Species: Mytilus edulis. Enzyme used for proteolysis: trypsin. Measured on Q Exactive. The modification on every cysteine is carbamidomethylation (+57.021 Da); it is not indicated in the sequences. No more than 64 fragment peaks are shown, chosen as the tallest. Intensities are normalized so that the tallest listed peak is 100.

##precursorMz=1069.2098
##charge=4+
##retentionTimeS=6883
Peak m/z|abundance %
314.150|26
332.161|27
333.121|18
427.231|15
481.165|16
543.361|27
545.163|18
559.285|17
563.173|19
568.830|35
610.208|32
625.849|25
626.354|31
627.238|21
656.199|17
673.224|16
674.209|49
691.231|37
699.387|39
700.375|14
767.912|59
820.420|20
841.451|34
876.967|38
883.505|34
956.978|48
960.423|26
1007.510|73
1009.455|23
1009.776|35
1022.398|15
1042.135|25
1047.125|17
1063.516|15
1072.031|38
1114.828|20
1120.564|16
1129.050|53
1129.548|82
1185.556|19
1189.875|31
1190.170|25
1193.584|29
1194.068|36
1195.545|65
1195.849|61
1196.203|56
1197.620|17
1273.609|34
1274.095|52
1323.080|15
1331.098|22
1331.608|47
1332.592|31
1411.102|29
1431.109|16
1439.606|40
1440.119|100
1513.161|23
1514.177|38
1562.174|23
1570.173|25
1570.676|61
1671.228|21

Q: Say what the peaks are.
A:
ion	m/z
y5	543.361
y8 +PNE	883.505
y10^2 +PR	568.830
y11^2 +N	625.849
y12^2 +F	699.387
y13^2 +H	767.912
y14^2 +F	841.451
y15^2 +A	876.967
y16^2 +C	956.978
y17^2 +T	1007.510
y18^2 +E	1072.031
y19^2 +N	1129.050
y20^2 +E	1193.584
y21^2 +C	1273.609
y22^2 +D	1331.098
y23^2 +C	1411.102
y24^2 +G	1439.606
y25^2 +F	1513.161
y26^2 +N	1570.173
y26^3	1047.125
b4	333.121
b7 +DNE	691.231
b10 +PFS	1022.398
y18-NH3^2	1063.516
y24-NH3^2	1431.109
b6-NH3	545.163
b7-CH4SO	627.238
b7-H2O	673.224
b7-NH3	674.209
b13-CH4SO	1332.592
int PFS-H2O	314.150
int PFS	332.161
int PFSIN	559.285
y11^2 isotope	626.354
y19^2 isotope	1129.548
y22^2 isotope	1331.608
y24^2 isotope	1440.119
y26^2 isotope	1570.676

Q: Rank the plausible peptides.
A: GAGM(ox)DNEPFSINFGCDCENETCAFHFNPRPNEGVVIR, probability 99%

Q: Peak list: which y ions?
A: y5, y8, y10, y11, y12, y13, y14, y15, y16, y17, y18, y19, y20, y21, y22, y23, y24, y25 and y26.

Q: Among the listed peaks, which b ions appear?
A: b4, b7 and b10.

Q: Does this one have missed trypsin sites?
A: Zero.